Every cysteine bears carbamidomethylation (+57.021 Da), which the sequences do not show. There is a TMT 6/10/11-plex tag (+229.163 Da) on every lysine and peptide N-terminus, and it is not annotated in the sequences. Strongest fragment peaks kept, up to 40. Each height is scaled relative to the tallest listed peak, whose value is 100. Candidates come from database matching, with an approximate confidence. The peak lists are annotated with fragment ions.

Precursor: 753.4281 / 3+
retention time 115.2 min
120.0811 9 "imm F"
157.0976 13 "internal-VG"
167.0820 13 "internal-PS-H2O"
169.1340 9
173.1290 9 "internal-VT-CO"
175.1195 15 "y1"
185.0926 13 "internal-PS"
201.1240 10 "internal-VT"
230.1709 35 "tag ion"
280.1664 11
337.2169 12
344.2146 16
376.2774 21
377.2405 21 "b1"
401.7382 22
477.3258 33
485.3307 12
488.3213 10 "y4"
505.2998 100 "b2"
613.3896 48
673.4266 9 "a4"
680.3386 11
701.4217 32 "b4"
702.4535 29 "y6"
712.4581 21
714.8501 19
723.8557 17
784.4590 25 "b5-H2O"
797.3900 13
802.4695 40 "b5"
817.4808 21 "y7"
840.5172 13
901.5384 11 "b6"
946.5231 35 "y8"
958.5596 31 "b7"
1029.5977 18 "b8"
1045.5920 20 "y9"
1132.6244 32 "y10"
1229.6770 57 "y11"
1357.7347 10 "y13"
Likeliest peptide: FQPVTVGAPSVEDTISILR
Chance of being right: 0.99
Theoretical neutral mass: 2257.2521 Da
Share of listed intensity explained: 69%
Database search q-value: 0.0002
Precursor neutral mass: 2257.262 Da

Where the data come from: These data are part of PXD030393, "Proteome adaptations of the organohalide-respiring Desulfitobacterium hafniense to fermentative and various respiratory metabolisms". The sample was taken from Desulfitobacterium hafniense DCB-2. Conditions of this sample: strain: DCB-2; material: cells; extract: OFF-Gel peptide fraction; fraction: 02. Digestion protease: trypsin. Instrument and fragmentation method: Orbitrap Fusion Lumos, HCD.